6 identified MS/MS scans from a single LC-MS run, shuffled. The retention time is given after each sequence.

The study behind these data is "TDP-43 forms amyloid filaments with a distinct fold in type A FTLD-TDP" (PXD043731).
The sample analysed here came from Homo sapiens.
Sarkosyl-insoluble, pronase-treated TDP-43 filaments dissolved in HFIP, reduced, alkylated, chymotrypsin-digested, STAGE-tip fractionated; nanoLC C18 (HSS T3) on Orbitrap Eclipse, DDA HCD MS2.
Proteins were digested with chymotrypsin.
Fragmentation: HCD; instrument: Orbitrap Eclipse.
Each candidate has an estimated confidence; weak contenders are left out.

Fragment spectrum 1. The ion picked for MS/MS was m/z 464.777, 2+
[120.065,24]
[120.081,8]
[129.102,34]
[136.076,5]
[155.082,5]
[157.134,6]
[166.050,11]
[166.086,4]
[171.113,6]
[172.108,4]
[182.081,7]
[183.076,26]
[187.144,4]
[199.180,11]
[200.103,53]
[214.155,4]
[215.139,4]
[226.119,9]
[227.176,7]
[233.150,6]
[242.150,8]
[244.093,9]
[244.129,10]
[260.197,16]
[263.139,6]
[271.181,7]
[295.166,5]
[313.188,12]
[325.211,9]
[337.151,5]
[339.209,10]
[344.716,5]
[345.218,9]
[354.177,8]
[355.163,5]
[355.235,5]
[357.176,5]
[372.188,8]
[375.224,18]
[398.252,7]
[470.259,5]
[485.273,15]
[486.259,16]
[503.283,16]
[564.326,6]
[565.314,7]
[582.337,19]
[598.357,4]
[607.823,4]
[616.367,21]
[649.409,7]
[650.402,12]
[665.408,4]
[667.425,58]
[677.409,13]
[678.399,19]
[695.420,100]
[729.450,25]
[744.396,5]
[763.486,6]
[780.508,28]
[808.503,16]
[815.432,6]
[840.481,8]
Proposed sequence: AQLIQDKL
Probability: 99%
Alternative assignments: none found
Peak identities: 172.108 -> a2, 183.076 -> b2-NH3, 200.103 -> b2, 260.197 -> y2, 313.188 -> b3, 355.235 -> internal QLI, 357.176 -> internal IQD, 372.188 -> internal QDK, 375.224 -> y3, 470.259 -> internal LIQD, 485.273 -> y4-H2O, 486.259 -> y4-NH3, 503.283 -> y4, 598.357 -> y5-H2O, 616.367 -> y5, 729.450 -> y6, 840.481 -> y7-NH3
Elution time: 48.8 minutes

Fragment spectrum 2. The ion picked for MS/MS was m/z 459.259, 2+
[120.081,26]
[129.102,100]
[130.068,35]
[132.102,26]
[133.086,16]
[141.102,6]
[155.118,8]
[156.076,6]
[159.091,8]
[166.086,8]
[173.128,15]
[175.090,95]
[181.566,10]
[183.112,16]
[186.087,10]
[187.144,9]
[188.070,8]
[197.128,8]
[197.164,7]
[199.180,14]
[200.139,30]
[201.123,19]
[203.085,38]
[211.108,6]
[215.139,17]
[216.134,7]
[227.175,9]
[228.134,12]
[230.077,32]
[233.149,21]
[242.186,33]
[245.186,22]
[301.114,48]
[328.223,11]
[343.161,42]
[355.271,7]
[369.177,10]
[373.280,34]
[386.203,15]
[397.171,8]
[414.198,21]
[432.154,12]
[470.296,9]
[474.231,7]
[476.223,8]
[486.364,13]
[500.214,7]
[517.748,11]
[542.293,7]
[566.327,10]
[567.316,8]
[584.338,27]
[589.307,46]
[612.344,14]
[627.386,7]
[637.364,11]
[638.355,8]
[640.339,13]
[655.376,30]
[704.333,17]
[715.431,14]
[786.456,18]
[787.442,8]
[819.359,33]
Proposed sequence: MANDLKLL
Probability: 99%
Alternative assignments: none found
Peak identities: 132.102 -> y1, 175.090 -> a2, 203.085 -> b2, 227.175 -> y2-H2O, 245.186 -> y2, 301.114 -> internal AND, 343.161 -> internal NDL, 355.271 -> y3-H2O, 373.280 -> y3, 414.198 -> internal ANDL, 432.154 -> b4, 470.296 -> internal DLKL, 486.364 -> y4, 715.431 -> y6
Elution time: 70.2 minutes

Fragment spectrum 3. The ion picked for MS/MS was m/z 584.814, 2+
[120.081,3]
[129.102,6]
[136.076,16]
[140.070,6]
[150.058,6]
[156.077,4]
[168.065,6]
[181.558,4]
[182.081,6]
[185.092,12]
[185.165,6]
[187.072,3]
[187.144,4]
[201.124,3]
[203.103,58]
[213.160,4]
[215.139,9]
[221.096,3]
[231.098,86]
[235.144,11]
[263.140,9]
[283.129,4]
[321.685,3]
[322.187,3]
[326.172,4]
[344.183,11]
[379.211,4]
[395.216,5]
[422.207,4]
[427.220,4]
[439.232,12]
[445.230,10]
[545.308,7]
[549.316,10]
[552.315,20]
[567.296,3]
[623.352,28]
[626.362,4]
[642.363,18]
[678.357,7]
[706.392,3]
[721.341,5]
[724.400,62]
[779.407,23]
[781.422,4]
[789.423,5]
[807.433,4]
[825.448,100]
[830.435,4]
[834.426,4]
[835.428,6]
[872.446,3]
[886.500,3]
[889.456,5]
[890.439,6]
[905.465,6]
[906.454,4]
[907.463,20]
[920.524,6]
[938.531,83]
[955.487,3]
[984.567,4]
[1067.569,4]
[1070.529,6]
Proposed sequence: TELTTAIRTY
Probability: 99%
Alternative assignments: none found
Peak identities: 136.076 -> Imm-Y, 182.081 -> y1, 187.144 -> internal LT-CO, 203.103 -> a2, 215.139 -> internal LT, 231.098 -> b2, 283.129 -> y2, 326.172 -> b3-H2O, 344.183 -> b3, 422.207 -> y3-NH3, 427.220 -> b4-H2O, 439.232 -> y3, 445.230 -> b4, 552.315 -> y4, 623.352 -> y5, 706.392 -> y6-H2O, 724.400 -> y6, 807.433 -> y7-H2O, 825.448 -> y7, 886.500 -> b8, 920.524 -> y8-H2O, 938.531 -> y8, 1067.569 -> y9
Elution time: 54.6 minutes

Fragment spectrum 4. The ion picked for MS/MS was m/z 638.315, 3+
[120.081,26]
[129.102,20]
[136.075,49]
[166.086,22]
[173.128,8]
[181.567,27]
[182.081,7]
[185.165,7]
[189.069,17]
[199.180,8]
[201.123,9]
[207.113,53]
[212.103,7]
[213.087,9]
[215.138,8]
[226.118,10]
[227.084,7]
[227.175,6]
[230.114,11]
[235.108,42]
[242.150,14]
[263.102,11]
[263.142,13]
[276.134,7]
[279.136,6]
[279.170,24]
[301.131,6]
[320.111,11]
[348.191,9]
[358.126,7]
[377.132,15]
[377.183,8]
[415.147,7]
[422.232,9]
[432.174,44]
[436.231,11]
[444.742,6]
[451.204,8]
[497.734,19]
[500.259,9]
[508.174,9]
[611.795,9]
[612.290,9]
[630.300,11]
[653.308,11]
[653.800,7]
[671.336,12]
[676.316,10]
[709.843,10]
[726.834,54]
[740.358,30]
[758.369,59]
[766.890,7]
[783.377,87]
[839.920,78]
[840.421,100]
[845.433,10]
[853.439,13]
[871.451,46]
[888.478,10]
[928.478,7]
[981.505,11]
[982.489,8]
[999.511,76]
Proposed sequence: AYIITELDEREREEF
Probability: 99%
Alternative assignments: none found
Peak identities: 120.081 -> Imm-F, 136.075 -> Imm-Y, 166.086 -> y1, 207.113 -> a2, 235.108 -> b2, 348.191 -> b3, 497.734 -> y7(2+), 611.795 -> y9(2+), 676.316 -> y10(2+), 726.834 -> y11(2+), 783.377 -> y12(2+), 839.920 -> y13(2+), 840.421 -> y13(2+) iso1
Elution time: 83.0 minutes

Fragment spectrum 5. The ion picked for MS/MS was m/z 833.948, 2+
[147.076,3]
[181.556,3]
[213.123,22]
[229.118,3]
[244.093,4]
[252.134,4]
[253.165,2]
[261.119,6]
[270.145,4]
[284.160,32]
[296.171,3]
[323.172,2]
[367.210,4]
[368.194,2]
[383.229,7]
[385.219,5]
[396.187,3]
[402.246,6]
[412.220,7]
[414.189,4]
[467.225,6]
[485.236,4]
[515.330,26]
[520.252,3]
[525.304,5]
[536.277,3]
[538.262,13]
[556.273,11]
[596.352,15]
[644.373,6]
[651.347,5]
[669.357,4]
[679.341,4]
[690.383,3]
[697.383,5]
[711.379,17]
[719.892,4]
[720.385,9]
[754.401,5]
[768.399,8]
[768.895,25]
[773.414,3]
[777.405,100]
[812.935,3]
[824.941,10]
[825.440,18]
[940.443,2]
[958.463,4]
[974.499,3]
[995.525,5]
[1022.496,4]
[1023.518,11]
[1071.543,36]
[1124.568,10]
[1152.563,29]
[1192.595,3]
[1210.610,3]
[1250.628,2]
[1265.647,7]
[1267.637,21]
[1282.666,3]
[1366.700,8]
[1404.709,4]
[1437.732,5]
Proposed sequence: (ac)-AVAVGRPSNEELRNL
Probability: 99%
Alternative assignments: none found
Peak identities: 213.123 -> b2, 229.118 -> y2-NH3, 244.093 -> internal NE, 284.160 -> b3, 383.229 -> b4, 385.219 -> y3-NH3, 402.246 -> y3, 515.330 -> y4, 536.277 -> y9(2+), 596.352 -> b6, 644.373 -> y5, 711.379 -> b13(2+), 768.399 -> b14(2+), 773.414 -> y6, 824.941 -> p-H2O(2+), 825.440 -> p-NH3(2+), 974.499 -> y8, 995.525 -> a10, 1023.518 -> b10, 1071.543 -> y9, 1124.568 -> a11, 1152.563 -> b11, 1210.610 -> y10-NH3, 1265.647 -> b12, 1267.637 -> y11-NH3, 1366.700 -> y12-NH3, 1437.732 -> y13-NH3
Elution time: 68.1 minutes

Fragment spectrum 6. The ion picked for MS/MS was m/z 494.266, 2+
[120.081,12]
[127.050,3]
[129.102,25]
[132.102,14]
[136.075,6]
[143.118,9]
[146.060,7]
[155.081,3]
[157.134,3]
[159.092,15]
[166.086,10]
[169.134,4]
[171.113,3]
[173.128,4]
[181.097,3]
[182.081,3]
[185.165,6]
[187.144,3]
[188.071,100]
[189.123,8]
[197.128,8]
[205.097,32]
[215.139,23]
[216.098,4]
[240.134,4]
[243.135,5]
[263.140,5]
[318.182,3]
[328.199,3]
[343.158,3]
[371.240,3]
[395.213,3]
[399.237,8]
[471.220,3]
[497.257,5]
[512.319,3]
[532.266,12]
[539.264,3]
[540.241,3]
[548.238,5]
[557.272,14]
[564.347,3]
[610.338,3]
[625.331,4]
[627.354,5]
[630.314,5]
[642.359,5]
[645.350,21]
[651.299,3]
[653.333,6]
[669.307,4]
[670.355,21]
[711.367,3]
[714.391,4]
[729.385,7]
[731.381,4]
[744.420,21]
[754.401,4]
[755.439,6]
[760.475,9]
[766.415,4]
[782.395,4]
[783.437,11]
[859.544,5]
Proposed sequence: KAQNDLIW
Probability: 99%
Alternative assignments: none found
Peak identities: 159.092 -> Imm-W, 205.097 -> y1, 318.182 -> y2, 328.199 -> b3, 471.220 -> internal QNDL, 539.264 -> b5-H2O, 540.241 -> b5-NH3, 557.272 -> b5, 642.359 -> a6, 653.333 -> b6-NH3, 670.355 -> b6, 755.439 -> a7, 766.415 -> b7-NH3, 783.437 -> b7
Elution time: 64.5 minutes